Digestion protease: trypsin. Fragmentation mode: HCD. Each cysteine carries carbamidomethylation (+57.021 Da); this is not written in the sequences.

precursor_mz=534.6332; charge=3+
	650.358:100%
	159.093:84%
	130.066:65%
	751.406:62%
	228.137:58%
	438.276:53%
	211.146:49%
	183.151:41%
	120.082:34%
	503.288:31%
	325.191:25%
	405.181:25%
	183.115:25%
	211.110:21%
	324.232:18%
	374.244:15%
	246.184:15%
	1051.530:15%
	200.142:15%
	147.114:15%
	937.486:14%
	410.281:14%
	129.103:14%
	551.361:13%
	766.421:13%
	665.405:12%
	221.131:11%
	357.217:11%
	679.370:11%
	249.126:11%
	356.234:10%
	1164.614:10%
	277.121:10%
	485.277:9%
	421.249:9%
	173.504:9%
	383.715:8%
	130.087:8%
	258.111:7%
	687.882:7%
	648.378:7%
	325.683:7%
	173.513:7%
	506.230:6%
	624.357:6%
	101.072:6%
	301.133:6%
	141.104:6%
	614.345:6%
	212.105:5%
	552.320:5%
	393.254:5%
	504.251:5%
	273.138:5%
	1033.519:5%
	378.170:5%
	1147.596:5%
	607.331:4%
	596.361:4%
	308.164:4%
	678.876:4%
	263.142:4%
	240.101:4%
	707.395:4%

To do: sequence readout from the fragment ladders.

Precursor m/z 534.6332, charge 3+, neutral mass 1600.878 Da.

Start at 19.018 (water plus a proton) and follow the y series from the C-terminus:
y1 147.114: +128.096 = K
y2 246.184: +99.070 = V
y3 374.244: +128.060 = Q
y4 503.288: +129.044 = E
y5 650.358: +147.070 = F
y6 751.406: +101.048 = T
y7 937.486: +186.080 = W
y8 1051.530: +114.044 = N
y9 1164.614: +113.084 = L/I
From the final y ion to the whole peptide (MH+): 437.27 = a stretch that the mass alone does not identify

b series, N-terminal end first, starting from the mass of a proton (1.007):
b2 228.137: +227.130 = a gap that could be A + R, or L/I + N, or Q + V
b3 325.191: +97.054 = P
b4 438.276: +113.085 = L/I
b5 551.361: +113.085 = L/I
b6 665.405: +114.044 = N

Partial sequence: [gap 227.130]PLLNWTFEQVK. Each L may be isoleucine.

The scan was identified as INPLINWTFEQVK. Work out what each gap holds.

227.130: IN, 227.127 by calculation
The peptide's calculated mass is 1600.861 Da.

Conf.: confident
Annotation:
y_5 650.358
Imm-W 159.093
y_6 751.406
b_2 228.137
b_4 438.276
internal-PL 211.146
internal-PL-CO 183.151
Imm-F 120.082
y_4 503.288
b_3 325.191
internal-FEQ 405.181
b_2-NH3 211.110
internal-PLI 324.232
y_3 374.244
y_2 246.184
y_8 1051.530
a_2 200.142
y_1 147.114
y_7 937.486
a_4 410.281
y_1-H2O 129.103
b_5 551.361
b_6 665.405
internal-TF-CO 221.131
y_3-NH3 357.217
y_11-NH3++ 679.370
internal-TF 249.126
y_3-H2O 356.234
y_9 1164.614
internal-FE 277.121
y_4-H2O 485.277
b_4-NH3 421.249
y_1-NH3 130.087
internal-EQ 258.111
y_11++ 687.882
b_6-NH3 648.378
y_5++ 325.683
internal-TFEQ 506.230
internal-PLINW 624.357
Imm-Q 101.072
internal-NW 301.133
internal-NP 212.105
internal-FEQV 504.251
internal-NW-CO 273.138
y_8-H2O 1033.519
internal-TFE 378.170
y_9-NH3 1147.596
b_3-NH3 308.164
y_11-H2O++ 678.876
internal-EQ-H2O 240.101